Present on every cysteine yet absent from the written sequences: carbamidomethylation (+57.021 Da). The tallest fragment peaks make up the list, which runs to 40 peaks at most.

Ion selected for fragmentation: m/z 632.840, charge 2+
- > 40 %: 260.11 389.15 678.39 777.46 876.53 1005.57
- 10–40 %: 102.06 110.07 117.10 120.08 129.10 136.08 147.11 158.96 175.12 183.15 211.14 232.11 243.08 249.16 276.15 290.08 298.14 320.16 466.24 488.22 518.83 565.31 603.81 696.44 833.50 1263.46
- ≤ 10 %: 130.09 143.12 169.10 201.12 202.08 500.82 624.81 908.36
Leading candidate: VCEVVLVGAYR 0.99
Modifications: only the fixed ones; Molecular formula: C56H93N15O16S; Calculated mass: 1263.6645 Da; Cleavages seen: 7 of 10; Organism: Candidatus Nitrosocaldus
Interpreted peaks:
m/z 102.06: imm E
m/z 136.08: imm Y
m/z 175.12: y1
m/z 232.11: a2
m/z 260.11: b2
m/z 290.08: int(CE)
m/z 389.15: b3
m/z 466.24: y4
m/z 488.22: b4
m/z 565.31: y5
m/z 678.39: y6
m/z 777.46: y7
m/z 876.53: y8
m/z 1005.57: y9

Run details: Sample: Candidatus Nitrosocaldus cavascurensis. The study investigates the subunit composition of the archaeal ammonia monooxygenase (AMO) complex using blue-native PAGE complexome profiling of membrane protein complexes. This dataset covers the thermophilic ammonia-oxidizing archaeon Nitrosocaldus cavascurensis, grown as a bioreactor batch culture; selected gel bands from one membrane preparation were analysed by mass spectrometry. Sample conditions: material: cell membrane fraction; medium: freshwater medium with 1 mM ammonium chloride and 1 mM pyruvate; setting: bioreactor batch culture at 68 °C, pH 7.0; extract: n-dodecyl-beta-D-maltoside solubilized membrane proteins, blue-native PAGE gel bands. The protease used was trypsin. The instrument used was Q Exactive HF. Where isotope peaks gave a fragment's charge, it was converted to its singly charged m/z.